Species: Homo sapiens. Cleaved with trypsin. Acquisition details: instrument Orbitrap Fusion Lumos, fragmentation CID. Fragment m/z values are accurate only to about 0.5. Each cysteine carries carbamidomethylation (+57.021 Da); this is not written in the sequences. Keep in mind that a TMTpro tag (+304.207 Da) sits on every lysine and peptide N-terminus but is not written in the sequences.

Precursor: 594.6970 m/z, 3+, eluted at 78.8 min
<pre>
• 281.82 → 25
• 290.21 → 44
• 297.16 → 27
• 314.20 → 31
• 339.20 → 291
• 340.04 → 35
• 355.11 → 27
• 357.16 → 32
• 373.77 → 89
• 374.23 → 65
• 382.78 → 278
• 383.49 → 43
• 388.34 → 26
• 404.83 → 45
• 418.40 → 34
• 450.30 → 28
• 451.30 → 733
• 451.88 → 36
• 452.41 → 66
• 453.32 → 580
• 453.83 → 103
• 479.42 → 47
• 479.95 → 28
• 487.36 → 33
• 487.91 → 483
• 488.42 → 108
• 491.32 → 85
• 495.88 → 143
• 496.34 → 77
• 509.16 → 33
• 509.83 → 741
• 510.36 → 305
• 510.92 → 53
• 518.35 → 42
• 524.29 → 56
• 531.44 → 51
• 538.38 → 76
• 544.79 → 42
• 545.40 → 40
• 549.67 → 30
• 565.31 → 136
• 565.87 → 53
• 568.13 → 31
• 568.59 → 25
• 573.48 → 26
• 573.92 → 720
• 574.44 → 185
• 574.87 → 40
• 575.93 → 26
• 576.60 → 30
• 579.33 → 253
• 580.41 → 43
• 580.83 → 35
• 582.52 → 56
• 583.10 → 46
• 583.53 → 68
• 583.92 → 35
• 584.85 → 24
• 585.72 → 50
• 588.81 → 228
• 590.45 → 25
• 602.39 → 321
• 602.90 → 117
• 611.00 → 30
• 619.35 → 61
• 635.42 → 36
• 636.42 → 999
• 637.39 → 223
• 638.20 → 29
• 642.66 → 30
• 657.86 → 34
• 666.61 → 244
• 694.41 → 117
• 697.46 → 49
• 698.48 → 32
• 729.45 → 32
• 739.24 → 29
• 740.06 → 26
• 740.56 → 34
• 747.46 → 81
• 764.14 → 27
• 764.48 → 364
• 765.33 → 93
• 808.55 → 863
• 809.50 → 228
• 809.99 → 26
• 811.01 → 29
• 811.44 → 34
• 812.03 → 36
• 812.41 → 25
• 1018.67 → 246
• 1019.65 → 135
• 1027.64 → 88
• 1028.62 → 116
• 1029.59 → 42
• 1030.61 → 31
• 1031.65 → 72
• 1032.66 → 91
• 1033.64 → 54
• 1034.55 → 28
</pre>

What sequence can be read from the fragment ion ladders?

Neutral mass 1781.069 Da (precursor m/z 594.6970, 3+).

Beginning at water plus a proton (19.018), read the y ions from the C-terminus:
y1 451.30: +432.28 = K(+304.21)
y2 579.33: +128.03 = Q
y3 636.42: +57.09 = G
y4 764.48: +128.06 = Q
Spacing between the final y ion and MH+: 1017.60 = a gap that this step does not resolve

Starting from a proton (1.007), the b series reads from the N-terminus:
b1 418.40: +417.39 = L/I with the terminal +304.21
b2 531.44: +113.04 = L/I
b3 694.41: +162.97 = Y
b4 808.55: +114.14 = N
b6 1018.67: +210.12 = a gap that fits L/I + P (order open)

Combined: LLYN[210.12]QGQK. These steps give only the mass of each gap. I and L are not distinguished.

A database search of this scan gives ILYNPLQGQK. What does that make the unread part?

210.12: PL, 210.137 by calculation
Its calculated mass is 1781.070 Da, and the precursor gives 1781.069.

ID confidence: secure
Fragment annotation: 451.30: y1; 579.33: y2; 636.42: y3; 764.48: y4; 382.78: y4++; 487.91: y6++; 418.40: b1; 531.44: b2; 694.41: b3; 808.55: b4; 453.32: b5++; 1018.67: b6; 509.83: b6++; 573.92: b7++; 602.39: b8++; 666.61: b9++; 747.46: y4-NH3; 588.81: p-H2O+++; 580.41: y2 M+1; 637.39: y3 M+1; 765.33: y4 M+1; 809.50: b4 M+1; 1019.65: b6 M+1